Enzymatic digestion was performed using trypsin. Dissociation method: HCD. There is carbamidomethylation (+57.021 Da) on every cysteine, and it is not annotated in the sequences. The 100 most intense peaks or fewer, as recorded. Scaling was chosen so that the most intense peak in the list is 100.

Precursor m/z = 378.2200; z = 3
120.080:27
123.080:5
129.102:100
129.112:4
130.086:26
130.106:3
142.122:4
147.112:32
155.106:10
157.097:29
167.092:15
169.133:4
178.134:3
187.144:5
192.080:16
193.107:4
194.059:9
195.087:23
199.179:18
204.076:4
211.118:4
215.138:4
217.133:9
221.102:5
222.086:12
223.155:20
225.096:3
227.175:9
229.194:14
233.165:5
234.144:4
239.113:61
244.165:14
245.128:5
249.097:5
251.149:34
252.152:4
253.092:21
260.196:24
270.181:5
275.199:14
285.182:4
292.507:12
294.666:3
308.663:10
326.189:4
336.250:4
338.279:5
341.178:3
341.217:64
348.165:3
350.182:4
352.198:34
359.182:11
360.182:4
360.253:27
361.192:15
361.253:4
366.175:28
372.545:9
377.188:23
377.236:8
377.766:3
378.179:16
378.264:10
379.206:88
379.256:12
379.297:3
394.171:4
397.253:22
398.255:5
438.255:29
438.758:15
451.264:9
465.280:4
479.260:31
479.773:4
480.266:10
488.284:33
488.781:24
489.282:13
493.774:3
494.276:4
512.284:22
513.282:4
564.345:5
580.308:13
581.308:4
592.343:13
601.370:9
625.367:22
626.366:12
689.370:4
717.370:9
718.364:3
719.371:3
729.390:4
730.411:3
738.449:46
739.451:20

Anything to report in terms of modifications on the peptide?
Yes. What should be reported: carbamylation on the N-terminus.

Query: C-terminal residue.
Lysine [K].

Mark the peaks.
129.10 is a1, 738.45 is y6, 352.20 is internal THL, 147.11 is y1, 479.26 is internal HLID, 157.10 is b1, 438.26 is y7++, 366.18 is internal IDH, 130.09 is y1-NH3, 260.20 is y2, 397.25 is y3, 512.28 is y4, 625.37 is y5, 739.45 is y6 isotope, 438.76 is y7++ isotope, 626.37 is y5 isotope, 292.51 is y7+++, 480.27 is internal HLID isotope, 372.55 is prec-NH3+++, 398.26 is y3 isotope, 494.28 is y4-H2O, 326.19 is y8+++, 513.28 is y4 isotope, 479.77 is y8-H2O++, 465.28 is internal THLI, 493.77 is b8++, 130.11 is a1 isotope

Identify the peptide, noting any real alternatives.
[+43.0058]-LTHLIDHLK, probability 99%